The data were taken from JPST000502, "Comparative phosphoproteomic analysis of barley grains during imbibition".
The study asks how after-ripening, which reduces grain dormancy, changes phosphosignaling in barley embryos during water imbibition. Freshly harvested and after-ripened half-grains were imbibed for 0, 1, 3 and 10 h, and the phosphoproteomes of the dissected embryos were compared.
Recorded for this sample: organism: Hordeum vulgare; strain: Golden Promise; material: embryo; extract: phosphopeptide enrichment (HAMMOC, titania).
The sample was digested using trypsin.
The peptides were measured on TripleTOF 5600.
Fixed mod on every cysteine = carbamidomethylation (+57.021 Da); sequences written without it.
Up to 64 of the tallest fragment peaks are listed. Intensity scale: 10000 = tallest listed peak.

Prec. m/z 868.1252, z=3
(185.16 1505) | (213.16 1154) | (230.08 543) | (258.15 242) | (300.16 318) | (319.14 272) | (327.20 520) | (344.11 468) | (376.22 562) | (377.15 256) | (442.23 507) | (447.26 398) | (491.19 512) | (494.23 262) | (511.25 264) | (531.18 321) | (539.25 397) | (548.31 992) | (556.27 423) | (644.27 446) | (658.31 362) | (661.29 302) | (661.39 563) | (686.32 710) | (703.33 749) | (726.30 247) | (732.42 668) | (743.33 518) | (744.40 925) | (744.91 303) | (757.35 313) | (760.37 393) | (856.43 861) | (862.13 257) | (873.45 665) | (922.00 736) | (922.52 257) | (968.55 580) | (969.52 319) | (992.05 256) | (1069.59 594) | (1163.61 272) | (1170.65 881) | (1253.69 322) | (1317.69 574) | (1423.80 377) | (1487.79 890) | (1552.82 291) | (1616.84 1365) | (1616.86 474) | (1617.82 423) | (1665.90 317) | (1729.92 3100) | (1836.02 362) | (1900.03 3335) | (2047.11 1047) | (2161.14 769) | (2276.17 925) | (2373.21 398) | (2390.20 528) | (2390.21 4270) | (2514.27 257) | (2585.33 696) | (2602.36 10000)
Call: VINDNFGIIEGLM[Oxidation]TTVHAITATQK (99%)
Mods: oxidation on M13
Formula: C114H188N30O37S
Monoisotopic mass: 2601.3472 Da
Precursor mass error: +2.5 ppm
Intensity explained: 78%
Backbone bonds with an ion: 18 of 23
Measured neutral mass: 2601.354 Da
Stretches of unproven order: V1-I2, G11-L12, V16-H17, T22-K24
Peak assignments:
a2+	185.16
b2+	213.16
internal ND	230.08
y2-NH3+	258.15
internal IEG	300.16
internal NFG	319.14
b3+	327.20
y3+	376.22
internal DNF	377.15
b4+	442.23
y4+	447.26
internal NDNF	491.19
b5-NH3+	539.25
y5+	548.31
b5+	556.27
y6+	661.39
b6-NH3+	686.32
b6+	703.33
y7+	732.42
b7-NH3+	743.33
y14++	744.40
b7+	760.37
b8-NH3+	856.43
precursor-H2O+++	862.13
b8+	873.45
y17++	922.00
y9+	968.55
y10+	1069.59
y11+	1170.65
y12-CH4SO+	1253.69
y12+	1317.69
y14+	1487.79
y15+	1616.84
y16+	1729.92
y18-CH4SO+	1836.02
y18+	1900.03
y19+	2047.11
y20+	2161.14
y21+	2276.17
y22-NH3+	2373.21
y22+	2390.20
precursor+	2602.36